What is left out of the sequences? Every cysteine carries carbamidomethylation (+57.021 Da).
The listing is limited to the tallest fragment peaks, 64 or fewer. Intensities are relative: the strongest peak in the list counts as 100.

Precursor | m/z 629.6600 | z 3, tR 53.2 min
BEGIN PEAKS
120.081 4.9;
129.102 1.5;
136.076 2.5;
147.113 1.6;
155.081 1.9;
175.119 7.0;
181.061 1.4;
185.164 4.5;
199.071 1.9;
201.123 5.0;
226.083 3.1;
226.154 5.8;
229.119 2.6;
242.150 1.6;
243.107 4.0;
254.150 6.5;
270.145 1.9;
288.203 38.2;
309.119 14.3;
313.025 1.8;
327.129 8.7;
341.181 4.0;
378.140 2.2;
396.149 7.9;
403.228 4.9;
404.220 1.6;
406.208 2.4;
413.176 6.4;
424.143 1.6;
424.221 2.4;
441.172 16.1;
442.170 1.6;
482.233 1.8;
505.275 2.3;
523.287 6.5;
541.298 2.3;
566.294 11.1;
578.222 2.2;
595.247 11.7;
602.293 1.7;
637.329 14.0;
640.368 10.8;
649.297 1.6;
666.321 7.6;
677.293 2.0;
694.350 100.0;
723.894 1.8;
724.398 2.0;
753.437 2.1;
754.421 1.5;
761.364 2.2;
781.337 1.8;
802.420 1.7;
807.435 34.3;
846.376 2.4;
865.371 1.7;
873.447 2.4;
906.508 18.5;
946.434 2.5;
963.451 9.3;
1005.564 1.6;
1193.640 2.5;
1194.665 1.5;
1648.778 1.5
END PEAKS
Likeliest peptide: (pyro)-QSQNPGVSTVVLGAYDLR [0.99]
Chemical formula: C82H131N23O28; Calculated mass: 1885.9534 Da; Share of listed intensity explained: 79%; Cleavages seen: 15 of 17; Order taken from the database: Q1-S2, P5-G6
What each peak is:
Imm-Y: 136.08
internal PG: 155.08
y1: 175.12
b2-H2O: 181.06
b2: 199.07
internal TV: 201.12
internal DL: 229.12
internal LGA: 242.15
internal QN: 243.11
internal PGV: 254.15
y2: 288.20
b3-H2O: 309.12
b3: 327.13
internal PGVS: 341.18
y3: 403.23
y7++: 404.22
a4: 413.18
b4-NH3: 424.14
b4: 441.17
internal PGVSTV: 541.30
y4: 566.29
b6-NH3: 578.22
b6: 595.25
y5: 637.33
b7-NH3: 677.29
y6: 694.35
y14++: 723.89
y14++ M+1: 724.40
b8: 781.34
y7: 807.44
b9-NH3: 865.37
y8: 906.51
b10-H2O: 963.45
y9: 1005.56
y11: 1193.64

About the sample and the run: The biological source of the sample is Homo sapiens. Fragmented using HCD.